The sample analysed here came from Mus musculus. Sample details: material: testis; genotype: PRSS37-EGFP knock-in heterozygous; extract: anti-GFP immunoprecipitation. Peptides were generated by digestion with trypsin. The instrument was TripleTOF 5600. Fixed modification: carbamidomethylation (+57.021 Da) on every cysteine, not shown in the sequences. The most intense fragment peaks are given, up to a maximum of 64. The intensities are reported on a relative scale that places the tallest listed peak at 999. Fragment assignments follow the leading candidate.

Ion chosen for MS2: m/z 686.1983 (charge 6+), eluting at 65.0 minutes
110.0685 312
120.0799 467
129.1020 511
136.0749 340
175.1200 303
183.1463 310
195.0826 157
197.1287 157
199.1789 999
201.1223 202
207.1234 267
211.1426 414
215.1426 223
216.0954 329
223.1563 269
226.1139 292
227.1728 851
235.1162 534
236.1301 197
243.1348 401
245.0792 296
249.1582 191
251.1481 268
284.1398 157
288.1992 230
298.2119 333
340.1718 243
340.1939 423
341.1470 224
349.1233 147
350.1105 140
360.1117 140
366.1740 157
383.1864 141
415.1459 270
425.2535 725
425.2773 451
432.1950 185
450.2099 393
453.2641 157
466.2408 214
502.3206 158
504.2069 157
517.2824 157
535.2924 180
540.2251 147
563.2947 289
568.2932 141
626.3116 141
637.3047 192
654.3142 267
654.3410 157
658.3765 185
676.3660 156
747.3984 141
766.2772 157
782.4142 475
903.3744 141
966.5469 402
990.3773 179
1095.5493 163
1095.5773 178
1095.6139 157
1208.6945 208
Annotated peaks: 110.0685 = imm H, 136.0749 = imm Y, 175.1200 = y1+, 199.1789 = a2+, 227.1728 = b2+, 288.1992 = y2+, 298.2119 = b3+, 366.1740 = internal DHL, 415.1459 = internal PSDD, 425.2535 = y3+, 450.2099 = internal PHTN, 453.2641 = internal PLEI, 466.2408 = internal HTNL, 568.2932 = internal PLEID, 637.3047 = y5-NH3+, 654.3410 = y5+, 782.4142 = y6+, 966.5469 = y8+, 1095.5773 = y9+, 1208.6945 = y10+
Putative peptide: LIAVPLEIDEDDKYISPSDDPHTNLLIEAIKNDHLR, highly likely
Molecular formula: C182H291N47O61
Theoretical neutral mass: 4111.1114 Da
Bond coverage: 10 of 35
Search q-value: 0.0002
Protein: Intraflagellar transport protein 88 homolog (Ift88, Q61371)
Position in protein: 330-365
Order taken from the database: V4-L26, A29-I30, N32-D33